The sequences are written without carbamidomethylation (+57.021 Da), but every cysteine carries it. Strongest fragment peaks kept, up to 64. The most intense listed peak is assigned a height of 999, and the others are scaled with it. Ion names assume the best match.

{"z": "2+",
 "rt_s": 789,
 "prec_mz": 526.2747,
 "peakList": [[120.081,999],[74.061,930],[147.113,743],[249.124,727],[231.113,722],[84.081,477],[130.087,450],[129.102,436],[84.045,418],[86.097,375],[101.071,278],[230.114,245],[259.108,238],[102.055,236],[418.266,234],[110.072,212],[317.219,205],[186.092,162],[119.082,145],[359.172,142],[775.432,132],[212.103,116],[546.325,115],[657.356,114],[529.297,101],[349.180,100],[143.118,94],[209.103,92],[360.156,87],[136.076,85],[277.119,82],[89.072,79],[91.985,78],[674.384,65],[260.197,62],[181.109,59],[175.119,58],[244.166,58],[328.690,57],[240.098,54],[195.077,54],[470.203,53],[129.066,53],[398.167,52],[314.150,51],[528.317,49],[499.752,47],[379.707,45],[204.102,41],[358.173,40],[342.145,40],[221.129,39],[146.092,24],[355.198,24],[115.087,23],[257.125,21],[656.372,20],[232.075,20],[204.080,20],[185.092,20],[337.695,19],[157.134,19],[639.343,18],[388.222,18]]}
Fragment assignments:
120.08,immonium F
74.06,immonium T
147.11,y1
249.12,a2
84.08,immonium K-NH3
130.09,y1-NH3
129.10,y1-H2O
84.05,immonium E-H2O
86.10,immonium L/I
101.07,immonium Q
230.11,TQ internal
259.11,b2-H2O
102.06,a1
418.27,y4
317.22,y3
775.43,y7
212.10,TQ-H2O internal
546.33,y5
657.36,y6-NH3
529.30,y5-NH3
360.16,b3-H2O
277.12,b2
674.38,y6
260.20,y2
328.69,y6-H2O²⁺
528.32,y5-H2O
379.71,y7-NH3²⁺
358.17,TQQ internal
257.13,QQ internal
656.37,y6-H2O
337.70,y6²⁺
388.22,y7²⁺
Interpretation: EFTQQTGIK
Conf.: 0.99
Also possible: none found
Error: +0.3 ppm; Intensity explained: 75%; Bonds covered: 7 of 8; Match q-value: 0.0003; Residues the ladder does not order: E1-F2

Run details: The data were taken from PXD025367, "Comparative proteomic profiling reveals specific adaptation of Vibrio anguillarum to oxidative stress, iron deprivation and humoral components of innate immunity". The material is from Vibrio anguillarum. Cultures in LB with 2% salt (LBs20) at 25°C harvested at several OD600 values or grown in M9va with salmon serum; pellet and secretome separated, bead homogenization, TCA precipitation, trypsin digestion, nanoLC-MS/MS on Ultimate 3000 with Q Exactive. Proteins were subjected to digestion with trypsin. Instrument and fragmentation method: Q Exactive, HCD.